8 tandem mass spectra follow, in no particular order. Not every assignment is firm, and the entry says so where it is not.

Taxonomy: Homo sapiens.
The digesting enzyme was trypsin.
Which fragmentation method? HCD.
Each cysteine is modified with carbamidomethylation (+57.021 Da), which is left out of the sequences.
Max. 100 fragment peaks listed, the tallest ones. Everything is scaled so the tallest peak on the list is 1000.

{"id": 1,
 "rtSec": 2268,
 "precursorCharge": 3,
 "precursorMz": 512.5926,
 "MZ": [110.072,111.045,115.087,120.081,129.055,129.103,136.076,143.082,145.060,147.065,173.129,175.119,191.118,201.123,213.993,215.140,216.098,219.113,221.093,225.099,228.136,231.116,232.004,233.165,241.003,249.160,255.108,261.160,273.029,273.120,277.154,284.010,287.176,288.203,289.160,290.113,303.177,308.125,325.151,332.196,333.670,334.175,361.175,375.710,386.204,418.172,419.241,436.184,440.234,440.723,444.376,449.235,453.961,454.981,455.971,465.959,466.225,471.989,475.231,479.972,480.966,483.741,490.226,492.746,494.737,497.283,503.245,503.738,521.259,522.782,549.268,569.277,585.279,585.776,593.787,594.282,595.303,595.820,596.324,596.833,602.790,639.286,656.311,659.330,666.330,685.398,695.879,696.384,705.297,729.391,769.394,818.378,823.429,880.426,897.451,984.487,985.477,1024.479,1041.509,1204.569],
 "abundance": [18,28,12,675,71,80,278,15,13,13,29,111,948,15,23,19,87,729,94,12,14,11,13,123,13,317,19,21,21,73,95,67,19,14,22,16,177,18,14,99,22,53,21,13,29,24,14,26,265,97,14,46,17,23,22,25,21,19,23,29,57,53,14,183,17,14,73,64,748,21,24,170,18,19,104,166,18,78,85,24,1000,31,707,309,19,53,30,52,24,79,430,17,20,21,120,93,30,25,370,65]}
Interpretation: AFIYGSQLSEHQR (secure, 99%)
Interpreted peaks: 602.79 y10^2+ | 191.12 a2 | 521.26 y9^2+ | 219.11 b2 | 656.31 y5 | 120.08 imm(F) | 769.39 y6 | 1041.51 y9 | 249.16 internal IY-CO | 659.33 y11^2+ | 136.08 imm(Y) | 440.23 y3 | 492.75 y8^2+ | 303.18 y2 | 569.28 y4 | 594.28 y10-NH3^2+ | 233.17 internal FI-CO | 897.45 y7 | 175.12 y1 | 593.79 y10-H2O^2+ | 332.20 b3 | 277.15 internal IY | 221.09 internal YG | 984.49 y8 | 216.10 internal SQ | 273.12 internal GSQ | 1204.57 y10 | 483.74 y8-H2O^2+ | 334.18 internal IYG | 449.24 y7^2+ | 639.29 y5-NH3 | 173.13 internal LS-CO | 386.20 internal GSQL | 436.18 internal YGSQ | 1024.48 y9-NH3 | 880.43 y7-NH3 | 261.16 internal FI | 255.11 internal GSQ-H2O | 308.13 internal YGS | 110.07 imm(H) | 290.11 internal YGS-H2O | 201.12 internal LS | 145.06 internal GS

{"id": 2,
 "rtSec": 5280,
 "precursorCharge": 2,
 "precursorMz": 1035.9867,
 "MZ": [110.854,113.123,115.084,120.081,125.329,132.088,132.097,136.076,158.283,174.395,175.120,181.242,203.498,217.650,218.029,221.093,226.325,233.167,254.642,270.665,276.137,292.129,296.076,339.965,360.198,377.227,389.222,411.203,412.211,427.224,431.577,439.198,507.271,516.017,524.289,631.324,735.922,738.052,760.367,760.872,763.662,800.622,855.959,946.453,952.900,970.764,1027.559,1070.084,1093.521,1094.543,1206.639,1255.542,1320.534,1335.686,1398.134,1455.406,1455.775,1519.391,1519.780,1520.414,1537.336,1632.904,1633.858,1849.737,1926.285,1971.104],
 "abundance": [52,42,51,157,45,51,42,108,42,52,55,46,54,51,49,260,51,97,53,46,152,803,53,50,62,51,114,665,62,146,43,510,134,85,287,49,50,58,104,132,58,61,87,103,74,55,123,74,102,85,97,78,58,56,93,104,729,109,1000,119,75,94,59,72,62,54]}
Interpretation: YGAFIPSELFGSEFFM(ox)GR (uncertain, 60%)
Interpreted peaks: 292.13 b3 | 411.20 a4 | 439.20 b4 | 221.09 b2 | 120.08 imm(F) | 276.14 internal GAF | 136.08 imm(Y) | 175.12 y1 | 631.32 b6-H2O

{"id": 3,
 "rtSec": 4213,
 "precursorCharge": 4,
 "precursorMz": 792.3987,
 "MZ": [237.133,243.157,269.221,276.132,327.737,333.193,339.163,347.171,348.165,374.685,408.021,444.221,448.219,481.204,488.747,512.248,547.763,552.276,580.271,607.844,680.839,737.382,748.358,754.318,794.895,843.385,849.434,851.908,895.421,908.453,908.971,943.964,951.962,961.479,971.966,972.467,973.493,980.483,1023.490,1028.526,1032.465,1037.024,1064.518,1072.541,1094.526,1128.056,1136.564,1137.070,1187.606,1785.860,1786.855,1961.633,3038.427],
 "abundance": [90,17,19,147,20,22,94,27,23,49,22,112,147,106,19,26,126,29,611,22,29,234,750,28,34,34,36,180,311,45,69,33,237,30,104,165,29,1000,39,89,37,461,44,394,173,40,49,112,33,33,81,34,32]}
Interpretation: HVEDVPAFQALGSLNDLQFFRYNSKDR (secure, 99%)
Interpreted peaks: 980.48 y16^2+ | 748.36 b7 | 580.27 b5 | 1037.02 y17^2+ | 1072.54 y18^2+ | 895.42 b8 | 951.96 y15^2+ | 737.38 y11^2+ | 851.91 y13^2+ | 1094.53 b10 | 972.47 y16-NH3^2+ isotope | 448.22 b8^2+ | 276.13 internal FQ | 547.76 b10^2+ | 1137.07 y19^2+ isotope | 444.22 internal PAFQ | 481.20 b4 | 971.97 y16-NH3^2+ | 339.16 b6^2+ | 237.13 b2 | 1028.53 y17-NH3^2+ | 1136.56 y19^2+ | 374.69 b7^2+ | 908.45 y14^2+ | 1128.06 y19-NH3^2+ | 1023.49 b9 | 794.90 y12^2+ | 552.28 a5 | 680.84 y10^2+ | 347.17 internal AFQ | 512.25 b9^2+ | 348.17 b3-H2O

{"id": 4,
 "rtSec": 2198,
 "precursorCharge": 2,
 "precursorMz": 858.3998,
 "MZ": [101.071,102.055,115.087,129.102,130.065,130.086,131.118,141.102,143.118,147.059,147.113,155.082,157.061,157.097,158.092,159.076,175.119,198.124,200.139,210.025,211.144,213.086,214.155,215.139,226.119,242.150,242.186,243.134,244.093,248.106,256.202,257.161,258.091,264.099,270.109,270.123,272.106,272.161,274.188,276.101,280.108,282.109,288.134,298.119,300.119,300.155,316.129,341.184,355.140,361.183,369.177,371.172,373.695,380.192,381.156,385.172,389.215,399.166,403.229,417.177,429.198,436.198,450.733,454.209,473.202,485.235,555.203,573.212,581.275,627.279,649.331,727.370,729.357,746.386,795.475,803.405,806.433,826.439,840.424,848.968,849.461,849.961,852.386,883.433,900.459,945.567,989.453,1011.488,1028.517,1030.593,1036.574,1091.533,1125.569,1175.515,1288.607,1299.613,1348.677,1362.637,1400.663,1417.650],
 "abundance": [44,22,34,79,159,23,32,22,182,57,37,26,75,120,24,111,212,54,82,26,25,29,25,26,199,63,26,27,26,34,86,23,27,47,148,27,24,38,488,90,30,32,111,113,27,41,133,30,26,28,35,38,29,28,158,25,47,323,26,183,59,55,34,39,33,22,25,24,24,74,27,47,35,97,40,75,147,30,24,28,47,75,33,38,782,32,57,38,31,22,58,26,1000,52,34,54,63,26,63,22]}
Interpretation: (carb)-EWTMPQPGPPYDVR (secure, 99%)
Interpreted peaks: 1125.57 y10 | 900.46 y8 | 274.19 y2 | 175.12 y1 | 746.39 y6 | 803.41 y7 | 627.28 internal PGPPYD | 389.22 y3 | 101.07 imm(Q) | 454.21 internal MPQP | 883.43 y8-NH3 | 1011.49 y9-NH3 | 729.36 y6-NH3 | 450.73 y8^2+ | 473.20 internal PPYD | 1028.52 y9 | 380.19 internal PQPG | 649.33 y5 | 573.21 b4-H2O | 158.09 y1-NH3 | 257.16 y2-NH3 | 102.06 imm(E)

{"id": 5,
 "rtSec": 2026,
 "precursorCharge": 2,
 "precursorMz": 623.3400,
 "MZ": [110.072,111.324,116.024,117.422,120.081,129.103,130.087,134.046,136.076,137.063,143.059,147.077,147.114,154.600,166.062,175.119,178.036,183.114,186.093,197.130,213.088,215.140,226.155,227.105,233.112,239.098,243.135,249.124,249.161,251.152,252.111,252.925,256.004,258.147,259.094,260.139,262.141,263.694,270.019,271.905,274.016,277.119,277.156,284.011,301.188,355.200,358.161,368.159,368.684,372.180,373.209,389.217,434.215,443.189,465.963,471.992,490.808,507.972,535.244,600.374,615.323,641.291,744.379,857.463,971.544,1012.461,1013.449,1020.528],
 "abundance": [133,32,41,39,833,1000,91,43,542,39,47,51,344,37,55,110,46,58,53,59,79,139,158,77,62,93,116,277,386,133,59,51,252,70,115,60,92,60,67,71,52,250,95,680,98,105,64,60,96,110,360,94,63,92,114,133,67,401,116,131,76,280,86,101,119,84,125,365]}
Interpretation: PKYLEELPEK (probable, 90%)
Interpreted peaks: 129.10 y1-H2O | 136.08 imm(Y) | 1020.53 y8 | 373.21 y3 | 147.11 y1 | 226.16 b2 | 535.24 internal YLEE | 372.18 b6-NH3^2+ | 355.20 y3-H2O | 857.46 y7 | 389.22 b3 | 130.09 y1-NH3 | 744.38 y6 | 258.15 y2-H2O

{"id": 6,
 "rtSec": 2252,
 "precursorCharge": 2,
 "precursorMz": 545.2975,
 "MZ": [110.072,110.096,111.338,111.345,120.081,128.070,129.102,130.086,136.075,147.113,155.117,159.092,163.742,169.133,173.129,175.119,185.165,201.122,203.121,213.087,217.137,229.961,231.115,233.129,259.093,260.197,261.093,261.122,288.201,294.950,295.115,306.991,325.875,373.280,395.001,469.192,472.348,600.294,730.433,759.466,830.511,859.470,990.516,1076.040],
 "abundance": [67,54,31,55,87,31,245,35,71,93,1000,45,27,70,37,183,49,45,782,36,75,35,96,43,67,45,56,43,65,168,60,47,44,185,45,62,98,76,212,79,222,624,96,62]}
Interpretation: VMEEEVLIK (secure, 99%)
Interpreted peaks: 203.12 a2 | 859.47 y7 | 129.10 y1-H2O | 730.43 y6 | 373.28 y3 | 472.35 y4 | 990.52 y8 | 231.12 b2 | 147.11 y1 | 259.09 internal EE | 260.20 y2 | 130.09 y1-NH3

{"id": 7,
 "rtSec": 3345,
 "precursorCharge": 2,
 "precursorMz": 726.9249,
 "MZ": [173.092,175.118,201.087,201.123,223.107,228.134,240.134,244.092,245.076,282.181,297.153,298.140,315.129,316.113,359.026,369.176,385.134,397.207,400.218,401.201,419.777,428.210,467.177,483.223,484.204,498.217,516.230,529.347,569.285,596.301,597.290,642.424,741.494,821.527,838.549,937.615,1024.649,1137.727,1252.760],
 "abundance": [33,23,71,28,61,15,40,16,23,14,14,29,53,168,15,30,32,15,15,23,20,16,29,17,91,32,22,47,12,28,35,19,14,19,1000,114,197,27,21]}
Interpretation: AEN(deam)LSVPVIGALLR (secure, 99%)
Interpreted peaks: 838.55 y8 | 1024.65 y10 | 316.11 b3 | 937.62 y9 | 201.09 b2 | 529.35 y5 | 597.29 b6-H2O | 173.09 a2 | 498.22 b5-H2O | 201.12 internal LS | 1137.73 y11 | 175.12 y1 | 245.08 internal EN(deam) | 516.23 b5 | 1252.76 y12 | 419.78 y8^2+ | 821.53 y8-NH3 | 642.42 y6 | 741.49 y7

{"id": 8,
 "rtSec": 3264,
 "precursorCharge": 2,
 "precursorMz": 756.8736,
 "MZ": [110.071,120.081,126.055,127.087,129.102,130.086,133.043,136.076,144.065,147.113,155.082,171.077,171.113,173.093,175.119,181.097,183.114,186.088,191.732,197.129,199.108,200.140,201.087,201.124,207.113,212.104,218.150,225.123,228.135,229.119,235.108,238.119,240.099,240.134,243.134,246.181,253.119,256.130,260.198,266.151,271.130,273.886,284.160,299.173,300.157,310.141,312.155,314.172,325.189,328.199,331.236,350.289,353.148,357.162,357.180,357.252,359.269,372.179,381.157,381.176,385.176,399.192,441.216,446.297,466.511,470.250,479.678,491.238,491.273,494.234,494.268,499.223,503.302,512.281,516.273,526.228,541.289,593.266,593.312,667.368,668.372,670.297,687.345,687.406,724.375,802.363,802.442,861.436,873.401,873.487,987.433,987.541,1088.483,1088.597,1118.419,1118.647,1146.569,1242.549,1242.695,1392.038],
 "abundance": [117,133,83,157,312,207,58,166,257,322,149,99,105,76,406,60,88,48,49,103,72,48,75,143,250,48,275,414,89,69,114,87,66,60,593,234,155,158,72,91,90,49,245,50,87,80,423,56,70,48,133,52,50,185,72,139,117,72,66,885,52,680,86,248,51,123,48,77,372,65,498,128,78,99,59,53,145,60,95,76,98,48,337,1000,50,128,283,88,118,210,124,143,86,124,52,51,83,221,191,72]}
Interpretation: (ac)-EVGPTNADPVCLAK (probable, 90%)
Interpreted peaks: 243.13 a2 | 491.27 y4 | 147.11 y1 | 129.10 y1-H2O | 218.15 y2 | 144.07 a1 | 130.09 y1-NH3 | 253.12 b2-H2O | 201.12 y2-NH3 | 331.24 y3 | 271.13 b2 | 300.16 a3 | 310.14 b3-H2O | 133.04 imm(C(cam)) | 200.14 y2-H2O